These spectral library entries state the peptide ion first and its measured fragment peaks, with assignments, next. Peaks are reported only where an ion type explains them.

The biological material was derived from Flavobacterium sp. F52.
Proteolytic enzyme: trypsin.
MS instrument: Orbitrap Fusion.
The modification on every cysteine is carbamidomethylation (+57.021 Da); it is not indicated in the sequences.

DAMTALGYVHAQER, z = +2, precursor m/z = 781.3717
401.150 19 b(4)-H2O+
419.162 9 b(4)+
472.184 51 b(5)-H2O+
490.195 20 b(5)+
503.254 12 y(4)+
536.780 17 y(9)++
572.296 17 y(10)++
603.276 10 b(6)+
622.820 38 y(11)++
640.315 56 y(5)+
660.302 10 b(7)+
688.340 30 y(12)++
723.852 8 y(13)++
739.383 40 y(6)+
772.372 22 precursor-H2O++
772.867 35 precursor-NH3++
902.440 16 y(7)+
959.465 100 y(8)+
1072.552 41 y(9)+
1143.588 18 y(10)+
1244.628 8 y(11)+
Probability correct: 0.99